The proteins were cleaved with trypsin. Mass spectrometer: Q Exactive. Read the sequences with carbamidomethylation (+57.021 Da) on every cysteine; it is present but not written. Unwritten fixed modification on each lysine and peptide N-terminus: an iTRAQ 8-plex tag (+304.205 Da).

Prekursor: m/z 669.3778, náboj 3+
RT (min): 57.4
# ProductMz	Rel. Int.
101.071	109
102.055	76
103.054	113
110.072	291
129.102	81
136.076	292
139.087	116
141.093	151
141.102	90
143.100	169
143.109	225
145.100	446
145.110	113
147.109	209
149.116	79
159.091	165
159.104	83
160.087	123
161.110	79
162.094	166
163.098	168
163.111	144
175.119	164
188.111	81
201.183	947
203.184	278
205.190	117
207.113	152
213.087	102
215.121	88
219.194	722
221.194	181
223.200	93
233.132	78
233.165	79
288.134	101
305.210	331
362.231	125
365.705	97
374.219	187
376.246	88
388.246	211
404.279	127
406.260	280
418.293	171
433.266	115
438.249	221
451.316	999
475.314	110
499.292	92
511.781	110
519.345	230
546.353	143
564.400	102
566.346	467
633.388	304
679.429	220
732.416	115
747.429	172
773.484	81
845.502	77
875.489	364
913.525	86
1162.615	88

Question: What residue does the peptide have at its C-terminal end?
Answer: Residue: lysine (K).

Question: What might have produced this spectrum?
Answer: TLNNQFASFIDK (prob. 99%)

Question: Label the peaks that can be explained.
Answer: 451.316: y1 | 566.346: y2 | 875.489: b5 | 633.388: b3 | 406.260: b1 | 519.345: b2 | 679.429: y3 | 747.429: b4 | 101.071: Q immonium | 1162.615: b8-H2O | 913.525: y5

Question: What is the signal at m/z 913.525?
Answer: m/z 913.525 is assigned as y5, that is, the last 5 residues (SFIDK), charge 1+.